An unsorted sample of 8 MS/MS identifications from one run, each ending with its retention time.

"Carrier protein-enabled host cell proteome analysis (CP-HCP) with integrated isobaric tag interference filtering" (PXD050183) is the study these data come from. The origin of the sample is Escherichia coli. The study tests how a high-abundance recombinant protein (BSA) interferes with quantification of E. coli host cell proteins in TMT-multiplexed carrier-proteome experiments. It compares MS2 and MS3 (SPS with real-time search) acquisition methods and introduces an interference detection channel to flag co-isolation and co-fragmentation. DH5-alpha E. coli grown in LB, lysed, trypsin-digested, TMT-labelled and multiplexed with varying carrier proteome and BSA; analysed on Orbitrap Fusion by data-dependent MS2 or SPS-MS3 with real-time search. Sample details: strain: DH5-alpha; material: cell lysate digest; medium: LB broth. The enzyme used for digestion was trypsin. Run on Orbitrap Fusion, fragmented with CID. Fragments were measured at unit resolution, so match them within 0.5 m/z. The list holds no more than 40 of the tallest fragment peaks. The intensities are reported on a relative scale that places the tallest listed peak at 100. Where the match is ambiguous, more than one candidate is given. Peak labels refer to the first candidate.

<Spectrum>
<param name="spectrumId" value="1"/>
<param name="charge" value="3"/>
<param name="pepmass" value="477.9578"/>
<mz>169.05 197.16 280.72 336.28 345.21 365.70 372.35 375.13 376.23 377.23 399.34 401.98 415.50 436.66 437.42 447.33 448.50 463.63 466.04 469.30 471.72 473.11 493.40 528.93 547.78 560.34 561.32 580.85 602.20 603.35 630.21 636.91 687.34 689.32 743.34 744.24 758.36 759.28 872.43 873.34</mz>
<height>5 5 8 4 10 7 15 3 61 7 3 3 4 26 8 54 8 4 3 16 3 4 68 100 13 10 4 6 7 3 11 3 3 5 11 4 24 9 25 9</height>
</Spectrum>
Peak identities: 280.72 -> y3^2, 336.28 -> y4-H2O^2, 345.21 -> y4^2, 372.35 -> b5^2, 376.23 -> y1, 377.23 -> y1 iso1, 436.66 -> b6^2, 447.33 -> y2, 448.50 -> y2 iso1, 493.40 -> b7^2, 528.93 -> b8^2, 560.34 -> y3, 561.32 -> y3 iso1, 630.21 -> b4, 689.32 -> y4, 743.34 -> b5, 744.24 -> b5 iso1, 872.43 -> b6, 873.34 -> b6 iso1
Best hit: (tmt)-GDEVIELAK(tmt) [confident, 99%]
RT (min): 30.5

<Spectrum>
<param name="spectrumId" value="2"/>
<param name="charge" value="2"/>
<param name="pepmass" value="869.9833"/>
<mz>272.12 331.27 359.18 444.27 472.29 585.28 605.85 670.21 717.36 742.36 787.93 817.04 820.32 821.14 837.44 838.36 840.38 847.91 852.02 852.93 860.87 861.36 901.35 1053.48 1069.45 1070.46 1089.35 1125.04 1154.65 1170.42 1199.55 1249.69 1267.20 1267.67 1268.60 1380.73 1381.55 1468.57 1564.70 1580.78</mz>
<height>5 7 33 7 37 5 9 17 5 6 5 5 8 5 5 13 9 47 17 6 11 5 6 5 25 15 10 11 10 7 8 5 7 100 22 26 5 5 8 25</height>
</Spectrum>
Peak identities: 331.27 -> a1, 359.18 -> y3 or b1, 444.27 -> a2, 472.29 -> b2, 585.28 -> y5, 670.21 -> b4, 820.32 -> b6-H2O, 821.14 -> b6-H2O iso1, 838.36 -> b6, 860.87 -> precursor-H2O^2, 901.35 -> y8, 1053.48 -> b8, 1069.45 -> y10, 1070.46 -> y10 iso1, 1154.65 -> b9, 1170.42 -> y11, 1249.69 -> y12-H2O, 1267.67 -> y12, 1268.60 -> y12 iso1, 1380.73 -> y13 or b11, 1564.70 -> b13
Best hit: (tmt)-ELPTPASQTPEALR [confident, 99%]
RT (min): 21.0

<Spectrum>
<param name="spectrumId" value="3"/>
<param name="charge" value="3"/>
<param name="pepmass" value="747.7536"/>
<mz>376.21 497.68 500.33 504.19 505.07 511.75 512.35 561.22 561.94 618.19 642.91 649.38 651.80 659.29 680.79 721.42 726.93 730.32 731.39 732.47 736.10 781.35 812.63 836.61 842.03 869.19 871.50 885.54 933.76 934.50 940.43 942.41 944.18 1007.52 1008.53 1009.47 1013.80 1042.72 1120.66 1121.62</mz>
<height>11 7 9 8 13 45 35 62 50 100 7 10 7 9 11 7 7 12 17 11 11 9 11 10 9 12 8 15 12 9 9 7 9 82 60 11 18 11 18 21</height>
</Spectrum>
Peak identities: 376.21 -> y1, 504.19 -> y6^2, 505.07 -> y2, 511.75 -> b7^2, 512.35 -> b3, 561.22 -> b8^2 or y7^2, 618.19 -> y3 or b9^2, 659.29 -> b4, 781.35 -> y4, 812.63 -> b12^2, 869.19 -> b13^2, 885.54 -> b6, 933.76 -> b14^2 or y14-H2O^2, 942.41 -> y14^2, 1007.52 -> y6, 1008.53 -> y6 iso1, 1120.66 -> y7, 1121.62 -> b8
Best hit: (tmt)-QPGFPEHVLPEYLEK(tmt) [confident, 99%]
RT (min): 76.2

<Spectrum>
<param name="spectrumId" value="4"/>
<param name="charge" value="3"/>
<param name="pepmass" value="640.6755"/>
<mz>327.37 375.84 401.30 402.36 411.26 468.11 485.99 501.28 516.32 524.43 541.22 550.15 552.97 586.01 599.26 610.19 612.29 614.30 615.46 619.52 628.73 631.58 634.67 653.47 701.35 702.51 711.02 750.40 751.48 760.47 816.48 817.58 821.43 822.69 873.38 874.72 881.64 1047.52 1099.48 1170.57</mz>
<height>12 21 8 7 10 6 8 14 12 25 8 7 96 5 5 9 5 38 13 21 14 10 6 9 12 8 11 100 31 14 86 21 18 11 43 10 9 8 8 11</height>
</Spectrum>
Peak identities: 327.37 -> y5^2, 375.84 -> y6^2, 401.30 -> y3, 411.26 -> y7^2, 485.99 -> b8^2, 501.28 -> b3, 516.32 -> y4, 524.43 -> y9^2, 541.22 -> b9-H2O^2, 550.15 -> b9^2, 552.97 -> y10^2, 586.01 -> b10^2, 610.19 -> y11^2, 614.30 -> b4, 615.46 -> b4 iso1, 653.47 -> y5, 701.35 -> b5, 750.40 -> y6, 751.48 -> y6 iso1, 816.48 -> b6, 821.43 -> y7, 873.38 -> b7 or b15^2, 1047.52 -> y9, 1099.48 -> b9, 1170.57 -> b10
Best hit: (tmt)-GDVISDGPEAPHDILR [confident, 99%]
RT (min): 20.6

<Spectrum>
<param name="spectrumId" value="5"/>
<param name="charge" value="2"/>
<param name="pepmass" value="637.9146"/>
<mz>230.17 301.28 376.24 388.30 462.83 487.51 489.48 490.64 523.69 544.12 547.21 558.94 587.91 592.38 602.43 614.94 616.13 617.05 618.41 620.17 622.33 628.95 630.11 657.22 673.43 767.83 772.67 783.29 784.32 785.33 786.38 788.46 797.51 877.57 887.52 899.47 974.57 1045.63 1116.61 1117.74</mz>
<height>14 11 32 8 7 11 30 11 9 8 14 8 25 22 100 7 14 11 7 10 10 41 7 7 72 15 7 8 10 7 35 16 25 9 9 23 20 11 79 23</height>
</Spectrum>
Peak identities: 301.28 -> b1, 376.24 -> y1, 388.30 -> b2, 489.48 -> y2, 490.64 -> y2 iso1, 602.43 -> y3, 628.95 -> precursor-H2O^2, 673.43 -> y4, 786.38 -> b6, 788.46 -> y5, 887.52 -> y6, 899.47 -> b7, 974.57 -> y7
Best hit: (tmt)-ASVDAILK(tmt) [confident, 99%]
RT (min): 32.1

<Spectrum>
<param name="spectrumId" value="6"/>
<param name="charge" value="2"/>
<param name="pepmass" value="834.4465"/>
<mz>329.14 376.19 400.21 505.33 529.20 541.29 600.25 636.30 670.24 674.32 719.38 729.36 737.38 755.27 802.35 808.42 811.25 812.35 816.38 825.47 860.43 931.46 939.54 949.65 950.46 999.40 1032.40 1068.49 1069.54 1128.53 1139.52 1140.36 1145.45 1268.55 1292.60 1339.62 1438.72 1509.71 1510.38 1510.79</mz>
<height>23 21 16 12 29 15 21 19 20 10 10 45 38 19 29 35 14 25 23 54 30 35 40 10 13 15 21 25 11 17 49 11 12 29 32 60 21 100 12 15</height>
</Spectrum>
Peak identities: 329.14 -> b1, 376.19 -> y1, 400.21 -> b2, 505.33 -> y2, 529.20 -> b3, 600.25 -> b4, 636.30 -> y3, 670.24 -> y10^2, 719.38 -> y4-H2O, 729.36 -> b5, 737.38 -> y4, 808.42 -> y5, 825.47 -> precursor-H2O^2, 860.43 -> b6, 931.46 -> b7, 939.54 -> y6, 1032.40 -> b8, 1068.49 -> y7, 1069.54 -> y7 iso1, 1139.52 -> y8, 1140.36 -> y8 iso1, 1145.45 -> b9-H2O, 1268.55 -> y9, 1292.60 -> b10, 1339.62 -> y10
Best hit: (tmt)-VAEAEMATMEK(tmt) [confident, 99%]
RT (min): 21.7

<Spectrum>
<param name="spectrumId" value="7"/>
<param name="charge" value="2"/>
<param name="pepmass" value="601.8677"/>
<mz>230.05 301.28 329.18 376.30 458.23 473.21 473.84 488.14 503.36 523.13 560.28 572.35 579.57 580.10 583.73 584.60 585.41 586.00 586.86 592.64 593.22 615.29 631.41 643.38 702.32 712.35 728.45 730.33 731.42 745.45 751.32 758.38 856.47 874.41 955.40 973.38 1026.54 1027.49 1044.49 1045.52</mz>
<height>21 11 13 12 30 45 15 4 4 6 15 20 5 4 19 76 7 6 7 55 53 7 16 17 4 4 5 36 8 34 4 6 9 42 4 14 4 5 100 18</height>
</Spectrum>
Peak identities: 301.28 -> a1, 329.18 -> b1, 376.30 -> y1, 458.23 -> b2, 473.21 -> y2, 560.28 -> y3, 572.35 -> b3, 592.64 -> precursor-H2O^2, 615.29 -> a4, 631.41 -> y4, 643.38 -> b4, 702.32 -> a5, 712.35 -> b5-H2O, 728.45 -> y5-NH3, 730.33 -> b5, 731.42 -> b5 iso1, 745.45 -> y5, 856.47 -> y6-H2O, 874.41 -> y6
Best hit: (tmt)-VENASPK(tmt) [confident, 99%]
RT (min): 13.1

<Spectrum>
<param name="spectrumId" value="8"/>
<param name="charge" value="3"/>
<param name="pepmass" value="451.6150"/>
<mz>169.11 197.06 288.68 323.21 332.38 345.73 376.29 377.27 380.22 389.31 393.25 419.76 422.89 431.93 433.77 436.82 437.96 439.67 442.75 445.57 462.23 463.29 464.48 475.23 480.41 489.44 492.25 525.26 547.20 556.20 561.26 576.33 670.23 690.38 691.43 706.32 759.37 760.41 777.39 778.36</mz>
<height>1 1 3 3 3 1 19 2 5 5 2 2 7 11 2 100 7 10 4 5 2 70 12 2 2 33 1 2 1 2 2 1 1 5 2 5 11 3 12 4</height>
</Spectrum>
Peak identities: 288.68 -> y3^2, 323.21 -> y4-H2O^2, 332.38 -> y4^2, 376.29 -> y1, 380.22 -> b5-H2O^2, 389.31 -> b5^2, 436.82 -> b6-H2O^2, 463.29 -> y2, 464.48 -> y2 iso1, 489.44 -> b7^2, 690.38 -> b4, 691.43 -> b4 iso1, 759.37 -> b5-H2O, 760.41 -> b5-H2O iso1, 777.39 -> b5, 778.36 -> b5 iso1
Best hit: (tmt)-FALESISK(tmt) [confident, 99%]
RT (min): 44.1